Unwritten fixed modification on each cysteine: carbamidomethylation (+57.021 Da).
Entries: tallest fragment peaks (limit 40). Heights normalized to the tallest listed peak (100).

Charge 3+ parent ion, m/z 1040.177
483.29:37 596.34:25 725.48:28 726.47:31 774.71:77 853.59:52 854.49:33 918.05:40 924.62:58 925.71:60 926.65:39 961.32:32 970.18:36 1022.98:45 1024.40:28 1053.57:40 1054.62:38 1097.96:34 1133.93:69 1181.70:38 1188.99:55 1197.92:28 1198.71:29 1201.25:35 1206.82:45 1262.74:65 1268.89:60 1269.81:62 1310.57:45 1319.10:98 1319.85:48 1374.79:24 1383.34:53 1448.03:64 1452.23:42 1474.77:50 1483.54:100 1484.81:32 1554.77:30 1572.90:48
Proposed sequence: AQQAAIK(+8.01)EEASANNLSDTSQEAQEIQEAK(+8.01) [fairly high, 90%]
Chemical formula: C114[13C]12H208N34[15N]4O53
Share of listed intensity explained: 42%
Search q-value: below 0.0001
Labelled peaks: y4 = 483.29 | y5 = 596.34 | y6 = 725.48 | b15++ = 774.71 | y7 = 853.59 | y7 M+1 = 854.49 | y8 = 924.62 | y9 = 1053.57 | b21++ = 1097.96 | b22++ = 1133.93 | y10 = 1181.70 | b23++ = 1197.92 | b12 = 1206.82 | y23++ = 1268.89 | b25++ = 1319.10 | y13 = 1484.81 | y14-NH3 = 1554.77

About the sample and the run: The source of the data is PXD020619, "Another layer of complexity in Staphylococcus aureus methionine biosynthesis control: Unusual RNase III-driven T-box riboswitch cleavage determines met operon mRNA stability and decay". The sample is from Staphylococcus aureus subsp. aureus str. Newman. Proteins were subjected to digestion with trypsin. Fragmentation was done with CID. Fragment masses are of low resolution, good to about 0.5 m/z.